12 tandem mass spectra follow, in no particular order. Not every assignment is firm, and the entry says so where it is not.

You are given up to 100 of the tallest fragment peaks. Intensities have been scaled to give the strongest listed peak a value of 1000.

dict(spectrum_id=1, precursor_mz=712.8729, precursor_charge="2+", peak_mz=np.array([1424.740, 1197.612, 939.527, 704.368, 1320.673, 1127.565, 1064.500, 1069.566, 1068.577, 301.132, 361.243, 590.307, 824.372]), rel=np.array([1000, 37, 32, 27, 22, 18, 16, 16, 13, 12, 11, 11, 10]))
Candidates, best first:
1. NIEEAHEIQK[+86.0368]K (35%)
Assigned peaks: 361.243 y2 | 939.527 y7 | 1068.577 y8 | 1197.612 y9 | 1064.500 b9 | 590.307 y9-H2O++ | 1424.740 precursor

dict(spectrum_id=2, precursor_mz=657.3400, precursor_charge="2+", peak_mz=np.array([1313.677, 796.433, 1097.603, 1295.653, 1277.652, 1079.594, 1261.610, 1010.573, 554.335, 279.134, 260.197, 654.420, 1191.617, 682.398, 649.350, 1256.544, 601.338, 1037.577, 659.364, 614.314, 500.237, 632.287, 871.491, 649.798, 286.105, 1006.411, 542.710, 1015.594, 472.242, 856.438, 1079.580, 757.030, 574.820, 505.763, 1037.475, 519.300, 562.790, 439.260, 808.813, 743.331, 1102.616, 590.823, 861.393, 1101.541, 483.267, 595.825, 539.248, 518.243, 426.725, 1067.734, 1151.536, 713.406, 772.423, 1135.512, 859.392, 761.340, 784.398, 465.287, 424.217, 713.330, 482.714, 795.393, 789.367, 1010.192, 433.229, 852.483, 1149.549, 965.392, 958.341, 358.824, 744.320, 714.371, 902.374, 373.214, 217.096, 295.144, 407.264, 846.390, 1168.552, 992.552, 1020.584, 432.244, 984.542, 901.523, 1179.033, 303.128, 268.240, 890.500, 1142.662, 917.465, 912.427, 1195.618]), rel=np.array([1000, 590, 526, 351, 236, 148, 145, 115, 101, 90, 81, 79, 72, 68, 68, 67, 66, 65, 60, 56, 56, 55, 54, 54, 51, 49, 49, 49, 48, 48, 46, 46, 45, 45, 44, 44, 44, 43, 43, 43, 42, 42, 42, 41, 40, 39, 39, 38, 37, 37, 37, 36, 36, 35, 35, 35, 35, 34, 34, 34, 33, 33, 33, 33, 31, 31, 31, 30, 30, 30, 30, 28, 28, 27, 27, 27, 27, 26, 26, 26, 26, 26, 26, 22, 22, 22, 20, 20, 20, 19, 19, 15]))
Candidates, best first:
1. DTSK[+86.0368]NQFFLK (90%)
Assigned peaks: 260.197 y2 | 407.264 y3 | 554.335 y4 | 682.398 y5 | 796.433 y6 | 1010.573 y7 | 1097.603 y8 | 518.243 b4 | 632.287 b5 | 1079.594 y8-H2O | 590.823 y9-H2O++ | 286.105 b3-H2O | 500.237 b4-H2O | 743.331 b6-NH3 | 1037.475 b8-NH3 | 1149.549 b9-H2O | 1313.677 precursor

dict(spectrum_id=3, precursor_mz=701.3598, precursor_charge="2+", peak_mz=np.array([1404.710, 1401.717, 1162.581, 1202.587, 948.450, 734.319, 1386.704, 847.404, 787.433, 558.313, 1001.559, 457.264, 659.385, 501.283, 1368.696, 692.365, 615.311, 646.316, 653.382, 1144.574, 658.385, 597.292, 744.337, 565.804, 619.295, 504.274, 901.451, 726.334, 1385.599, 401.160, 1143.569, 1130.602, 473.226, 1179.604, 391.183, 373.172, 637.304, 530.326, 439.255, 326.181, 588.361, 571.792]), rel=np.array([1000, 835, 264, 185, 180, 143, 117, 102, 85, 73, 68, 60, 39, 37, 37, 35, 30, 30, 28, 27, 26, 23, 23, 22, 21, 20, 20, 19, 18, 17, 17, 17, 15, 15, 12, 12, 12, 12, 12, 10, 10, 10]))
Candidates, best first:
1. EAAEK[+86.0368]EQELLR (40%)
Assigned peaks: 530.326 y4 | 658.385 y5 | 787.433 y6 | 1001.559 y7 | 501.283 y7++ | 1130.602 y8 | 565.804 y8++ | 744.337 b6 | 726.334 b6-H2O | 1401.717 precursor

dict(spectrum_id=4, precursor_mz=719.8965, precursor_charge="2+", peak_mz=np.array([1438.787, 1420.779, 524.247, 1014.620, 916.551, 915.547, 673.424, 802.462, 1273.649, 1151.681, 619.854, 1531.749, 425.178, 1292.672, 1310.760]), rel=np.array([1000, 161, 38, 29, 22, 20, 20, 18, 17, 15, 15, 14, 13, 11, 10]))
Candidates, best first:
1. EASHVLEVK[+86.0368]NVK (35%)
Assigned peaks: 673.424 y5 | 802.462 y6 | 915.547 y7 | 1014.620 y8 | 1151.681 y9 | 619.854 y10++ | 425.178 b4 | 524.247 b5 | 1292.672 b11 | 1438.787 precursor | 916.551 y7 iso1

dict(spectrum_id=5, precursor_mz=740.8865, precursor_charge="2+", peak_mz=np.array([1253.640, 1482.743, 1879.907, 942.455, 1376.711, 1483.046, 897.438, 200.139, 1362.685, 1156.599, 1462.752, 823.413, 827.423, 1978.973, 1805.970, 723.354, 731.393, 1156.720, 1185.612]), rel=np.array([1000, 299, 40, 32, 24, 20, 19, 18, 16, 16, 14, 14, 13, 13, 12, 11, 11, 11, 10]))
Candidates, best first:
1. NIPK[+86.0368]DFFGETVK (40%)
Assigned peaks: 827.423 y7 | 942.455 y8 | 1156.599 y9 | 1253.640 y10 | 200.139 a2

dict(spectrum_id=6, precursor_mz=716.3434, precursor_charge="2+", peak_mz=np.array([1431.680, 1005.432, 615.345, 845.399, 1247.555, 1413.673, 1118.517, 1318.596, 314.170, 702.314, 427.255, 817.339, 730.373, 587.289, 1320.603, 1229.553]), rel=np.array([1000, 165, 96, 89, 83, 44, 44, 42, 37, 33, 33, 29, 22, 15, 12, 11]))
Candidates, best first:
1. IAELC[+57.0215]DDPK[+86.0368]ER (90%)
Assigned peaks: 615.345 y4 | 730.373 y5 | 845.399 y6 | 1005.432 y7 | 1118.517 y8 | 1247.555 y9 | 1318.596 y10 | 314.170 b3 | 427.255 b4 | 587.289 b5 | 702.314 b6 | 817.339 b7 | 1229.553 y9-H2O | 1431.680 precursor

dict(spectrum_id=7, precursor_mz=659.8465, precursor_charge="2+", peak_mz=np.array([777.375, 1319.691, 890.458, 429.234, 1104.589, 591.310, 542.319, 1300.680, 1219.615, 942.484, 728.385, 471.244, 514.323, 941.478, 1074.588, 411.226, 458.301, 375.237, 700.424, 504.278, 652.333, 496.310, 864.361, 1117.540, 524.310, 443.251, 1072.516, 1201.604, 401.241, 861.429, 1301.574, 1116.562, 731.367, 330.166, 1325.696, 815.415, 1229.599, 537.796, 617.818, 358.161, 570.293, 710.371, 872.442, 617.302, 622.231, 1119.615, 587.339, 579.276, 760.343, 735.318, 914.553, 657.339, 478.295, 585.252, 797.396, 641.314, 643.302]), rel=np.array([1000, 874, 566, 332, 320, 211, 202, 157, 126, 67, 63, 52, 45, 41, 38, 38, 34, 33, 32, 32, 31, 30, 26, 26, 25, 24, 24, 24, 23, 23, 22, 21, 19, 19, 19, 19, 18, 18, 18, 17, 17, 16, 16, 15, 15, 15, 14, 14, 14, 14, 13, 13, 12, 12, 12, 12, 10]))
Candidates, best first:
1. VDK[+86.0368]LDASESLR (90%)
Assigned peaks: 375.237 y3 | 504.278 y4 | 591.310 y5 | 777.375 y7 | 890.458 y8 | 1104.589 y9 | 1219.615 y10 | 429.234 b3 | 542.319 b4 | 657.339 b5 | 728.385 b6 | 815.415 b7 | 760.343 y7-NH3 | 872.442 y8-H2O | 1201.604 y10-H2O | 411.226 b3-H2O | 524.310 b4-H2O | 710.371 b6-H2O | 797.396 b7-H2O | 401.241 a3 | 514.323 a4 | 330.166 internal DK[+86.0368] | 443.251 internal DK[+86.0368]L

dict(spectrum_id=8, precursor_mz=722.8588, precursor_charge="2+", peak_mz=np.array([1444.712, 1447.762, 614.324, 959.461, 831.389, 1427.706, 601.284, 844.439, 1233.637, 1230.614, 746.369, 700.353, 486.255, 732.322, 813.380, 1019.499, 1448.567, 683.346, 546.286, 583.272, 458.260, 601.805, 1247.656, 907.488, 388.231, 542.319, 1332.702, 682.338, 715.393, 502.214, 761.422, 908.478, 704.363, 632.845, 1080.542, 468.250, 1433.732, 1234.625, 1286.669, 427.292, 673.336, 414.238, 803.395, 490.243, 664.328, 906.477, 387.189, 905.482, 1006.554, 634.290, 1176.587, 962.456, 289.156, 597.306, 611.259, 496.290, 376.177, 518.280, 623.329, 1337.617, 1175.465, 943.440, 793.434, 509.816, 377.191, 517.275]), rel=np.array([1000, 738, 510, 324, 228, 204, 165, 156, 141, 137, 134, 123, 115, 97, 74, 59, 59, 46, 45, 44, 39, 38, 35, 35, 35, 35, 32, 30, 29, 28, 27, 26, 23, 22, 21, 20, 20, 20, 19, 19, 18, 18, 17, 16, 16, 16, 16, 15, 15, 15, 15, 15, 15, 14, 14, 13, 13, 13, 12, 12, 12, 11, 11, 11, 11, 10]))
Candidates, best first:
1. VDGK[+86.0368]DVMPEVNR (90%)
Assigned peaks: 388.231 y3 | 517.275 y4 | 614.324 y5 | 844.439 y7 | 959.461 y8 | 1230.614 y10 | 486.255 b4 | 601.284 b5 | 700.353 b6 | 831.389 b7 | 597.306 y5-NH3 | 664.328 y11-H2O++ | 468.250 b4-H2O | 583.272 b5-H2O | 682.338 b6-H2O | 813.380 b7-H2O | 458.260 a4 | 803.395 a7 | 1444.712 precursor | 387.189 internal DGK[+86.0368] | 502.214 internal DGK[+86.0368]D

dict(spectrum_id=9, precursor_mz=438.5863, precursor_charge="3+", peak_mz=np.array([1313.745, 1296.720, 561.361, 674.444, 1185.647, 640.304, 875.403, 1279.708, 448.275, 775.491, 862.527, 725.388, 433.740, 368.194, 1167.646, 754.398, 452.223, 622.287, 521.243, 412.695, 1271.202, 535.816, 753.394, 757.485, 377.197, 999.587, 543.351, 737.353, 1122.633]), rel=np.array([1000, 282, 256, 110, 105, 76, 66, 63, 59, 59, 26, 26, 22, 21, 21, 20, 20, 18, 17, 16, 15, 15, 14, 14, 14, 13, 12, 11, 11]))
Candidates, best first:
1. KDAHSTLLSK[+86.0368]K (90%)
Assigned peaks: 448.275 y3 | 561.361 y4 | 674.444 y5 | 775.491 y6 | 862.527 y7 | 999.587 y8 | 535.816 y9++ | 1185.647 y10 | 452.223 b4 | 640.304 b6 | 753.394 b7 | 377.197 b7++ | 433.740 b8++ | 1167.646 b10 | 543.351 y4-H2O | 757.485 y6-H2O | 521.243 b5-H2O | 622.287 b6-H2O | 368.194 b7-H2O++ | 1313.745 precursor

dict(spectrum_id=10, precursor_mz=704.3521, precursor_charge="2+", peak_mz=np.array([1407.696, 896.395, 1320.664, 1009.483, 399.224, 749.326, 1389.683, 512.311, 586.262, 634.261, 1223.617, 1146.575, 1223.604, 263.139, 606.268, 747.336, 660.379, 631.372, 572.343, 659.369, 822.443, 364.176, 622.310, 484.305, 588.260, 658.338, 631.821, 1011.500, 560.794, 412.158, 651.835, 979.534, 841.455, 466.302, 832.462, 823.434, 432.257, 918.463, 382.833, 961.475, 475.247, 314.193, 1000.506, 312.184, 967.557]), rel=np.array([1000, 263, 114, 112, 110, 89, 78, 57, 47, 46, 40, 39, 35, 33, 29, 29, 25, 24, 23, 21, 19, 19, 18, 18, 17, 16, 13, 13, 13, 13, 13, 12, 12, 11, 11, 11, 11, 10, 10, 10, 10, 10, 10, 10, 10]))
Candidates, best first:
1. SPK[+86.0368]LFYADHPF (90%)
Peptide ends: one end was not made by the enzyme
Assigned peaks: 263.139 y2 | 586.262 y5 | 749.326 y6 | 896.395 y7 | 1009.483 y8 | 1223.604 y9 | 1320.664 y10 | 399.224 b3 | 512.311 b4 | 659.369 b5 | 822.443 b6 | 651.835 y10-H2O++ | 1407.696 precursor | 572.343 internal PK[+86.0368]LF

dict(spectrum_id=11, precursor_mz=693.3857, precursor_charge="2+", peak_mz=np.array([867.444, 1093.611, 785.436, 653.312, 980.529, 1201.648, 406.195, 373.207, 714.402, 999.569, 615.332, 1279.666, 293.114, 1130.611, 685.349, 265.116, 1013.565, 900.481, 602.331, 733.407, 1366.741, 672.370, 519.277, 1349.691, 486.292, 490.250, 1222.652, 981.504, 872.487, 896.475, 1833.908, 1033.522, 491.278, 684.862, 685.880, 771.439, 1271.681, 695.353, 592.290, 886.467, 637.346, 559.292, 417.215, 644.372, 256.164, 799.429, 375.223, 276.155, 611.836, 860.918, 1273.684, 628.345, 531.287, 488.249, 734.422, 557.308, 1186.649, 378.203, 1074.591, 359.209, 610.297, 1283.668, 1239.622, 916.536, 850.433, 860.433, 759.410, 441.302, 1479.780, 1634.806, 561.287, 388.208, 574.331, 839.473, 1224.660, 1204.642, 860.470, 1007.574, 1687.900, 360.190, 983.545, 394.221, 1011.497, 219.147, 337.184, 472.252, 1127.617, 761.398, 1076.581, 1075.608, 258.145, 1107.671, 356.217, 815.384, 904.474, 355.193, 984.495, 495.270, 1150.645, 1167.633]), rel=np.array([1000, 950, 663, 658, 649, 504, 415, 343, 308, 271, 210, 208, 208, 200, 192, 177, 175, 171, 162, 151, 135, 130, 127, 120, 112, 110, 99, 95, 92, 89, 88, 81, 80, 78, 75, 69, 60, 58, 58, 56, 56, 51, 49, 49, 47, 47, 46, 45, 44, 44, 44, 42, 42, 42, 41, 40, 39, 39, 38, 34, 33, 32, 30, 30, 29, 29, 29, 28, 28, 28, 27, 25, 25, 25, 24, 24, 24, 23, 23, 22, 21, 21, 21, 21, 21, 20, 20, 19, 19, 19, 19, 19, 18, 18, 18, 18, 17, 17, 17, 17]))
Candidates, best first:
1. IAAMK[+86.0368]AVEIPEK (90%)
Peptide ends: one end was not made by the enzyme
Assigned peaks: 276.155 y2 | 373.207 y3 | 486.292 y4 | 615.332 y5 | 714.402 y6 | 785.436 y7 | 999.569 y8 | 1130.611 y9 | 1201.648 y10 | 256.164 b3 | 672.370 b6 | 771.439 b7 | 900.481 b8 | 1013.565 b9 | 258.145 y2-H2O | 355.193 y3-H2O | 491.278 y8-H2O++ | 872.487 a8 | 417.215 internal AMK[+86.0368] | 488.249 internal AAMK[+86.0368]

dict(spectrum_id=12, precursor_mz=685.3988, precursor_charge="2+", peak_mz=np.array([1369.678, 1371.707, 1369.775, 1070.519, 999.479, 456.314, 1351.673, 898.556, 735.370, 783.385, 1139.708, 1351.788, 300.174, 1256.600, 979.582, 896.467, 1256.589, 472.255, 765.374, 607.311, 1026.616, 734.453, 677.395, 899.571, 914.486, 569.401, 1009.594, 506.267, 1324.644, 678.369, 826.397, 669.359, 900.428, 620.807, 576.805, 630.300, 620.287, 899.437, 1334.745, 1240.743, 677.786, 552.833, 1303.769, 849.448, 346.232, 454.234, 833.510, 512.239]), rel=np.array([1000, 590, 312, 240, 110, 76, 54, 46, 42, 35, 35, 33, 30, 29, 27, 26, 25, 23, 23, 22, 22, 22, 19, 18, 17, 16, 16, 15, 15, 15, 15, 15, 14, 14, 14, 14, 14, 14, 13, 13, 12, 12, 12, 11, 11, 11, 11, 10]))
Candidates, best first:
1. ETLQK[+86.0368]DLPVIK (35%)
Assigned peaks: 456.314 y4 | 569.401 y5 | 898.556 y7 | 1026.616 y8 | 1139.708 y9 | 1240.743 y10 | 914.486 b7 | 506.267 b8++ | 1009.594 y8-NH3 | 454.234 b4-H2O | 783.385 b6-H2O | 896.467 b7-H2O

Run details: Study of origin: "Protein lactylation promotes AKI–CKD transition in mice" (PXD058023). Organism(s): Mus musculus. enzyme=trypsin. Spectra from timsTOF Pro. Fragment m/z values are singly charged equivalents where a charge could be assigned, and as recorded otherwise.